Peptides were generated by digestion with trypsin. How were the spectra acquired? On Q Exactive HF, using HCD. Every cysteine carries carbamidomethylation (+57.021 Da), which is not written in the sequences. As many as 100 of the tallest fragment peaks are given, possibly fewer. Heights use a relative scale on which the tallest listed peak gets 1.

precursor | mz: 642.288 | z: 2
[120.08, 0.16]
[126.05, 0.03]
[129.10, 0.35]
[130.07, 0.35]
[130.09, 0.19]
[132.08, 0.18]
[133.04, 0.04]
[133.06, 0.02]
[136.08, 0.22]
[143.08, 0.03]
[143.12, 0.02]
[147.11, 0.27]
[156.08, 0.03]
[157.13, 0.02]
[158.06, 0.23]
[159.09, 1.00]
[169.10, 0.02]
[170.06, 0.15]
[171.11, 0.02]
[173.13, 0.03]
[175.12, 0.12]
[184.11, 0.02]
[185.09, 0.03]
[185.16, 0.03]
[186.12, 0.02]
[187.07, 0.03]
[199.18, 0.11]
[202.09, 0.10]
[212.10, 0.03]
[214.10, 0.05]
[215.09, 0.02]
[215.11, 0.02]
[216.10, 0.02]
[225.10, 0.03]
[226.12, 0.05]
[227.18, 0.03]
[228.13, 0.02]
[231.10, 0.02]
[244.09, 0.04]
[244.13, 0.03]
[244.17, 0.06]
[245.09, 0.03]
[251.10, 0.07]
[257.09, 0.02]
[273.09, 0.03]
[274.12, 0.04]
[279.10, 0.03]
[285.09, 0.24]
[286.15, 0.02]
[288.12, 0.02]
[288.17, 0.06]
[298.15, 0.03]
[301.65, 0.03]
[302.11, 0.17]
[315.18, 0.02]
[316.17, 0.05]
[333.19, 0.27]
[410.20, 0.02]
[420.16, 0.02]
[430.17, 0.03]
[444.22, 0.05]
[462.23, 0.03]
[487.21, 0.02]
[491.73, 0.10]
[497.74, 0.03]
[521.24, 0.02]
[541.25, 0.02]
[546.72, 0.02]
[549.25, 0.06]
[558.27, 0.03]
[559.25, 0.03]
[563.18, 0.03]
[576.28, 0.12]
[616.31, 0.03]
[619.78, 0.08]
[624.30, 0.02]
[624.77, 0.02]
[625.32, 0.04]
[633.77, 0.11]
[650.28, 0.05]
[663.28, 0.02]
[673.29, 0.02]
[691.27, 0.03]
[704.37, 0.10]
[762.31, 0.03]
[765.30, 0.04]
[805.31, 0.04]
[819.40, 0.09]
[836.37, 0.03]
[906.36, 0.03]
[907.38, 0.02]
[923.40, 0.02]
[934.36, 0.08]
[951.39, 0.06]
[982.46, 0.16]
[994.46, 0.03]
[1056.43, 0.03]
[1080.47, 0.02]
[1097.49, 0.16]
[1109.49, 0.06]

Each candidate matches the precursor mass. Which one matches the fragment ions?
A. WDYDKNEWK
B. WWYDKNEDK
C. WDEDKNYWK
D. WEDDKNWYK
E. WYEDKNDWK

A; WDYDKNEWK. Matched ions (b and y): 13 for A, 3 for B, 8 for C, 3 for D and 6 for E.

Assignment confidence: 0.99
Peak labels: 129.10 (y1-H2O), 130.09 (y1-NH3), 136.08 (Imm-Y), 147.11 (y1), 159.09 (Imm-W), 216.10 (int NE-CO), 244.09 (int NE), 251.10 (int DY-CO), 274.12 (a2), 279.10 (int DY), 302.11 (b2), 315.18 (y2-H2O), 316.17 (y2-NH3), 333.19 (y2), 410.20 (y6++), 430.17 (int NEW), 444.22 (y3-H2O), 462.23 (y3), 487.21 (int DKNE), 491.73 (y7++), 521.24 (int YDKN), 549.25 (y8++), 558.27 (y4-H2O), 559.25 (y4-NH3), 576.28 (y4), 633.77 (parent-NH3++), 691.27 (b5-NH3), 704.37 (y5), 805.31 (b6-NH3), 819.40 (y6), 934.36 (b7-NH3), 951.39 (b7), 982.46 (y7), 1080.47 (y8-NH3), 1097.49 (y8)